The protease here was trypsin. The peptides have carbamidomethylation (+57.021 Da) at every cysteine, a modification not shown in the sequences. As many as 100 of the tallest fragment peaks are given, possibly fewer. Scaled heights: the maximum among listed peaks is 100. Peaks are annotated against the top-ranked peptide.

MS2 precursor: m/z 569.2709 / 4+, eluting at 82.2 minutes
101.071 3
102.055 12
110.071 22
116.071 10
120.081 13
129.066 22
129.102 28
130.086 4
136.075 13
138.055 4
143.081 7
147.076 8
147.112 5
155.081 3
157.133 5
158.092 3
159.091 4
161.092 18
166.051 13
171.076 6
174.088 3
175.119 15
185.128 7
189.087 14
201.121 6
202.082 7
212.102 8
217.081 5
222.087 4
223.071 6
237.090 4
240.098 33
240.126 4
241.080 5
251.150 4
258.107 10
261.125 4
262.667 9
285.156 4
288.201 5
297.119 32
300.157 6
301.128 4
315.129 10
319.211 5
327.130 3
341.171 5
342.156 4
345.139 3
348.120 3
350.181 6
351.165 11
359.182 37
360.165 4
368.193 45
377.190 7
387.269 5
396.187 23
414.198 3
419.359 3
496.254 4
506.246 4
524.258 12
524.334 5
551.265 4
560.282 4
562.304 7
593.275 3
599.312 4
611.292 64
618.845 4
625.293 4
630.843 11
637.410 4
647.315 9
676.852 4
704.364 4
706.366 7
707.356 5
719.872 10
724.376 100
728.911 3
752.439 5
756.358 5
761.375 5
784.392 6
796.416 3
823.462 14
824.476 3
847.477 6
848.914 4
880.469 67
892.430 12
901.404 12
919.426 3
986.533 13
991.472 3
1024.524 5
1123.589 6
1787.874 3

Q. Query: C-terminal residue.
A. Arginine, R.

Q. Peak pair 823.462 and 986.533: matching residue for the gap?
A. The gap equals 163.071 and corresponds to tyrosine (Y), which has a residue mass of 163.063.

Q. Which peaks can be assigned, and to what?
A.
ion	m/z
y1 +R	175.119
y2 +L	288.201
y3 +V	387.269
y4 +H	524.334
y4 2+	262.667
y5 +I	637.410
y5 2+	319.211
y6 +D	752.439
y7 +A	823.462
y8 +Y	986.533
y9 +H	1123.589
y9 2+	562.304
y10 2+ +L	618.845
y12 2+ +SD	719.872
y13 2+ +E	784.392
y14 2+ +E	848.914
y15 2+ +S	892.430
b2 +TS	189.087
y1-NH3	158.092
b2-H2O	171.076
a2	161.092
E immonium	102.055
H immonium	110.071
Y immonium	136.075

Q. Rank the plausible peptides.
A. TSNSTSEESDLHYADIHVLR
Estimated probability: 99%
Not ruled out: none

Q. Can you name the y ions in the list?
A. y1, y2, y3, y4, y5, y6, y7, y8, y9, y10, y12, y13, y14 and y15.

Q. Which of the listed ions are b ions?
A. b2.

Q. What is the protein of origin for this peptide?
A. Uncharacterized protein C11orf52 homolog (Q9D8L0), residues 67 to 86.

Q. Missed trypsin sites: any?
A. None were missed.